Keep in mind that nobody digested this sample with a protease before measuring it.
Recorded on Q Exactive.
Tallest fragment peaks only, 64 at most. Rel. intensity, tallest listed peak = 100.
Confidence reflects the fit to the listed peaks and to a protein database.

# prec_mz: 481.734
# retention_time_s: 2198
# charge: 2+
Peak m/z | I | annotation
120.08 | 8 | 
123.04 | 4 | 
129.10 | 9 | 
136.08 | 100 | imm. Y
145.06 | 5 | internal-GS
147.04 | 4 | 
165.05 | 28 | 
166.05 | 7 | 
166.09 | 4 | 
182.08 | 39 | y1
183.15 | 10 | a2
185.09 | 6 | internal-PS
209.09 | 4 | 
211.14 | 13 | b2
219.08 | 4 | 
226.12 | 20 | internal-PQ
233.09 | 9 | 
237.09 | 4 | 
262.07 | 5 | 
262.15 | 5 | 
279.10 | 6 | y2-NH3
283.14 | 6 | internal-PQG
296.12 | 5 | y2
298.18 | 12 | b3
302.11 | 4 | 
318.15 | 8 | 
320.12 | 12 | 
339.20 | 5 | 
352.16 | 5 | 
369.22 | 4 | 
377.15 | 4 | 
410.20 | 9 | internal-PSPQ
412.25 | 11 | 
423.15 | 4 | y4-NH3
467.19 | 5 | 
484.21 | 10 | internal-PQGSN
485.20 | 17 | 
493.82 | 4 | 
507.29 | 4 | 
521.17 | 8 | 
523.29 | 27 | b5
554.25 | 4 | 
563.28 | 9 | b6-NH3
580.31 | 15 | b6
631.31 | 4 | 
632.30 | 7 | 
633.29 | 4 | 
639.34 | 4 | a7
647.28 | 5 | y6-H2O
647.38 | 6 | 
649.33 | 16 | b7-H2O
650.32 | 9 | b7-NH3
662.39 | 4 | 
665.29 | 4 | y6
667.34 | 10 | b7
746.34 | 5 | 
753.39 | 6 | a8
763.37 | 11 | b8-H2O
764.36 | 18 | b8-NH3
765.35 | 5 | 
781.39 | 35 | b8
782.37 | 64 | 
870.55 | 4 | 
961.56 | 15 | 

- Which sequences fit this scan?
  {"LPSPQGSNY": "95%"}

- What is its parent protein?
  Pyridoxal kinase (PDXK, O00764), residues 190 to 198.

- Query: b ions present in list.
  b2, b3, b5, b6, b7 and b8.

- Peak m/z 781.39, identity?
  Assignment for m/z 781.39: b8, i.e. the first 8 residues (LPSPQGSN), charge 1+.